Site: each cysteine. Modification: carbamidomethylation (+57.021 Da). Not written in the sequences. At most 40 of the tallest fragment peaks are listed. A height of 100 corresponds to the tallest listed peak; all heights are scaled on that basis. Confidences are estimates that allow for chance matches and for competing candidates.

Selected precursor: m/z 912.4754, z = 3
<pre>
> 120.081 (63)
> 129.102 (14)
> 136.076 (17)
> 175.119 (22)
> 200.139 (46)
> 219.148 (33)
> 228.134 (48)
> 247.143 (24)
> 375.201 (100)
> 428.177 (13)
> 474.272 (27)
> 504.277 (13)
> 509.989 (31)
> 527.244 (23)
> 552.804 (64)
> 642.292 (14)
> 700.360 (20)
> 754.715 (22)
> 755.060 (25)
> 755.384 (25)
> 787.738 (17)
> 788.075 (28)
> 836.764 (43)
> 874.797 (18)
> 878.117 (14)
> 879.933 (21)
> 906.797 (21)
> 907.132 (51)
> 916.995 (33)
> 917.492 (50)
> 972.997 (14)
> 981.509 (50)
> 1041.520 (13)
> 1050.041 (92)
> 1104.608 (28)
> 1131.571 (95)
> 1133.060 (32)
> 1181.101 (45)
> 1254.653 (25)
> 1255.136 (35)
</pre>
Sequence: NLFVYHESGKEIVDWFNALRAAR
Probability: 0.90
Lower-ranked matches: none
Molecular formula: C126H187N35O34
Error: +2.3 ppm
Cleavages seen: 8 of 22
Source protein: Arf-GAP with dual PH domain-containing protein 2 (ADAP2, Q9NPF8)
Location: 210-232
Species: Homo sapiens
Fragment matches:
mz,ion
120.081,immonium F
136.076,immonium Y
175.119,y1
200.139,a2
219.148,internal FV-CO
228.134,b2
247.143,internal FV
375.201,b3
474.272,b4
552.804,y9++
700.360,b12-H2O++
787.738,y20+++
788.075,y20+++ isotope
836.764,y21+++
906.797,precursor-NH3+++
907.132,precursor-NH3+++ isotope
916.995,y16++
917.492,y16++ isotope
972.997,y17-NH3++
981.509,y17++
1041.520,y18-NH3++
1050.041,y18++
1104.608,y9
1131.571,y19++
1181.101,y20++
1254.653,y21++

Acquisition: This one is from Homo sapiens. For digestion, trypsin was used. The peptide ions were fragmented by HCD.